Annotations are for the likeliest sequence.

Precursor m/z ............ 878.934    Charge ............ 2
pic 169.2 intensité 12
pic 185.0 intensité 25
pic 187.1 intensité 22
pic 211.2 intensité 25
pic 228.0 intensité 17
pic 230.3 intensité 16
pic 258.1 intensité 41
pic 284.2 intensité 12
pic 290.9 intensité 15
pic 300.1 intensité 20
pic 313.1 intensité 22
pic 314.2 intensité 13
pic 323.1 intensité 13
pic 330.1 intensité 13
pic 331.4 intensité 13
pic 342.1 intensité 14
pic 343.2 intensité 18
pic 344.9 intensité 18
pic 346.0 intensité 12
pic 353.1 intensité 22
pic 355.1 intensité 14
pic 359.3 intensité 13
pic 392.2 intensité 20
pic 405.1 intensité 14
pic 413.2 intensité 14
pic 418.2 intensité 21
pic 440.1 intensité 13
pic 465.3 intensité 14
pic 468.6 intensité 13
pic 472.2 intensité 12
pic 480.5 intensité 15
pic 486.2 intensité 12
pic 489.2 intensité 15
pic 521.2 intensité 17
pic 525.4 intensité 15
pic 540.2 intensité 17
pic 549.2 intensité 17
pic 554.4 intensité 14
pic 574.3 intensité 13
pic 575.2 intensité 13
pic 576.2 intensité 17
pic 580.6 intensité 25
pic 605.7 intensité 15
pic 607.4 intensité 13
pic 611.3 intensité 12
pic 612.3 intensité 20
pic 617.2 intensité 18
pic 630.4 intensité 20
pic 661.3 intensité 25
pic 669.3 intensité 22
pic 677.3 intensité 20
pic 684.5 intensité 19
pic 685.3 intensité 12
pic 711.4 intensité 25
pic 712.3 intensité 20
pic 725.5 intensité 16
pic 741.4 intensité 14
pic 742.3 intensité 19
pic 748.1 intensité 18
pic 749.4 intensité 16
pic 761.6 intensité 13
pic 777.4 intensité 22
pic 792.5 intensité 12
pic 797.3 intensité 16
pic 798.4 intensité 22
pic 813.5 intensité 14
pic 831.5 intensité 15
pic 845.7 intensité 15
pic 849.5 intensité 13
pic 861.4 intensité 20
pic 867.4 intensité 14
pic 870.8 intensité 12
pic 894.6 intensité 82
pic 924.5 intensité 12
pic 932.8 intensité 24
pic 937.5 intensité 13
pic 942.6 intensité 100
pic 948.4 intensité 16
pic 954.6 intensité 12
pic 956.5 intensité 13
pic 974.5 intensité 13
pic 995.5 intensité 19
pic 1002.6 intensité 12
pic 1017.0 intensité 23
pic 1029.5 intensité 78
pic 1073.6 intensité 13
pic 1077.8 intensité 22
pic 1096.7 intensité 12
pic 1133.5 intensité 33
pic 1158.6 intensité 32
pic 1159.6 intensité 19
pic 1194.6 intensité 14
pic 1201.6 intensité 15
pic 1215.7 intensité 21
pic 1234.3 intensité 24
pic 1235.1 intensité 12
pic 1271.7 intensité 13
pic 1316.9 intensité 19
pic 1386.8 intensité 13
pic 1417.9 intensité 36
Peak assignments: 521.2 is y4, 684.5 is y5, 797.3 is y6, 894.6 is y7, 995.5 is y8, 1158.6 is y9, 1271.7 is y10, 1386.8 is y11, 258.1 is b2, 486.2 is b4, 1073.6 is b9, 353.1 is b3-H2O, 942.6 is b8-H2O, 230.3 is a2, 343.2 is a3, 1159.6 is y9 isotope
Ranking: {"AWLDIYTPIYDQMK": "99%"}
Mods: none
Share of listed intensity explained: 23%
Backbone bonds with an ion: 9 of 13
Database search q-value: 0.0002
Protein: At3g13230 (At3g13230, Q9LTU6)
Position in protein: 56-69
Neutral mass: 1755.853 Da
Stretches of unproven order: A1-W2, D11-K14

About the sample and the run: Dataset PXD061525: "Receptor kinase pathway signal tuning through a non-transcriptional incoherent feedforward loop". Origin (species): Arabidopsis thaliana. Sample details: treatment: CLE45 peptide; material: roots; dose: 20 nM; time: 3 h treatment; extract: anti-GFP immunoprecipitate, gel lane 15-250 kDa. The digestion used trypsin. These spectra were measured on Orbitrap Fusion. Fragment m/z values are accurate only to about 0.5.